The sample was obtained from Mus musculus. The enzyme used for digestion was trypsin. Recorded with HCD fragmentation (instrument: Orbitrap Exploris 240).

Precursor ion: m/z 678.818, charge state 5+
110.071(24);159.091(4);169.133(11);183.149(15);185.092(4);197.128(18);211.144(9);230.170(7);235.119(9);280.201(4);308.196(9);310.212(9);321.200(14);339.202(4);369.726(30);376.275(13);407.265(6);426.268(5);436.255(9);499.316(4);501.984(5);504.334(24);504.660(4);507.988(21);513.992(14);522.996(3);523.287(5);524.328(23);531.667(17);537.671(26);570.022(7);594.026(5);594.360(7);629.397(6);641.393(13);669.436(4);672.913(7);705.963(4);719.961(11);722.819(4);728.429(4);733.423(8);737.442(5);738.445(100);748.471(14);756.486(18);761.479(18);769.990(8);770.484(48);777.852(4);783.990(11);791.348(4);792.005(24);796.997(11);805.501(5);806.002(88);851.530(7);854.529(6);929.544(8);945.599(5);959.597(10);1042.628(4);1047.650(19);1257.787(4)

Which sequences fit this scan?
(+229.16)-SK(+229.16)RPIPISTTAPPIQSPLPVIPHQK(+229.16) [almost certain, 99%]

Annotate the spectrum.
376.275 (y1) | 504.334 (y2) | 641.393 (y3) | 321.200 (y3(2+)) | 738.445 (y4) | 369.726 (y4(2+)) | 851.530 (y5) | 426.268 (y5(2+)) | 1047.650 (y7) | 524.328 (y7(2+)) | 1257.787 (y9) | 629.397 (y9(2+)) | 672.913 (y10(2+)) | 594.026 (y14(3+)) | 669.436 (b8(2+)) | 719.961 (b9(2+)) | 770.484 (b10(2+)) | 513.992 (b10(3+)) | 806.002 (b11(2+)) | 537.671 (b11(3+)) | 854.529 (b12(2+)) | 570.022 (b12(3+)) | 959.597 (b14(2+)) | 728.429 (y11-NH3(2+)) | 761.479 (b10-H2O(2+)) | 796.997 (b11-H2O(2+)) | 169.133 (int. PV-CO) | 183.149 (int. PI-CO) | 185.092 (int. SP) | 197.128 (int. PV) | 211.144 (int. PI) | 235.119 (int. PH) | 308.196 (int. PIP) | 310.212 (int. LPV) | 339.202 (int. PIQ) | 407.265 (int. PLPV) | 436.255 (int. PPIQ) | 523.287 (int. PPIQS) | 110.071 (Imm-H) | 230.170 (whole tag) | 594.360 (y14(3+) isotope)

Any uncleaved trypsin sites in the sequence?
Missed cleavage count: 1; located after K2.

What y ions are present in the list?
y1, y2, y3, y4, y5, y7, y9, y10 and y14.